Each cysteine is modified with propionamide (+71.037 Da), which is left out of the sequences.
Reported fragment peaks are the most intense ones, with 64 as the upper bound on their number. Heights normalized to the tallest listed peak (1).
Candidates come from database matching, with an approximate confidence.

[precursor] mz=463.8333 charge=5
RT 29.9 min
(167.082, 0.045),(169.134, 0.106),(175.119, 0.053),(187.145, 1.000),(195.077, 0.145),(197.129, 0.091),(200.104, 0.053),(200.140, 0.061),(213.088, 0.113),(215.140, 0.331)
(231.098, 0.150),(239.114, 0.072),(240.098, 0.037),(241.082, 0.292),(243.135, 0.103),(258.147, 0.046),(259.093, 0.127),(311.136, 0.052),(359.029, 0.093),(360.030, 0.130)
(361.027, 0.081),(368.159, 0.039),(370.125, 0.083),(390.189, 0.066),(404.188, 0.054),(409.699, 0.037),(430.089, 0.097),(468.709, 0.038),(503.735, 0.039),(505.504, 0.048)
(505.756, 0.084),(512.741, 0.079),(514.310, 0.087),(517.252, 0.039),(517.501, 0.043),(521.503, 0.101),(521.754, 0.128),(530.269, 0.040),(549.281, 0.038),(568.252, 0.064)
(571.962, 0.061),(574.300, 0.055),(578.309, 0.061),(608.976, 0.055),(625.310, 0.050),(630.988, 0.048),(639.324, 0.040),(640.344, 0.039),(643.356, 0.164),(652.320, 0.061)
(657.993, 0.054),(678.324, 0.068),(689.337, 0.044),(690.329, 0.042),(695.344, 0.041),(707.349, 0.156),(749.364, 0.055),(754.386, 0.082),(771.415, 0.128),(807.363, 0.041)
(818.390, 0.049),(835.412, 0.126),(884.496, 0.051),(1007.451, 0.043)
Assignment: TLEEEAKTHEAQIQEM[Oxidation]RQK
How sure: probable, 90%
Error: +3.4 ppm; Bond coverage: 7 of 18; Source protein: Myosin-9 (MYH9, P35579); Position in protein: 1175-1193; Species: Homo sapiens; Residues the ladder does not order: T1-L2, A6-E10, A11-I13, M16-K19
Peak identities: a2 at 187.145 | b2-H2O at 197.129 | b2 at 215.140 | y2-NH3 at 258.147 | internal THE at 368.159 | b10(3+) at 390.189 | y6-NH3(2+) at 409.699 | y4-CH4SO at 514.310 | y8-NH3(2+) at 530.269 | y14(3+) at 571.962 | y9(2+) at 574.300 | y4 at 578.309 | y5-CH4SO at 643.356 | y16(3+) at 657.993 | y5-H2O at 689.337 | y5-NH3 at 690.329 | y5 at 707.349 | y12-NH3(2+) at 749.364 | y6-CH4SO at 771.415 | y6-NH3 at 818.390 | y6 at 835.412 | y7-CH4SO at 884.496

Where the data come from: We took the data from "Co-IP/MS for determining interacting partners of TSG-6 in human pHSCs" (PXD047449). In terms of species, the sample is from Homo sapiens. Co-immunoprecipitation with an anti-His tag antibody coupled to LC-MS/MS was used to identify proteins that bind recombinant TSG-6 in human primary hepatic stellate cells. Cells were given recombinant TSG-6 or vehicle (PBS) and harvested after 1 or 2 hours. Sample details: material: primary hepatic stellate cells; treatment: vehicle (PBS); time: 2 h; extract: anti-His tag co-immunoprecipitation. The digesting enzyme was trypsin. Instrument: Orbitrap Fusion (fragmentation by HCD).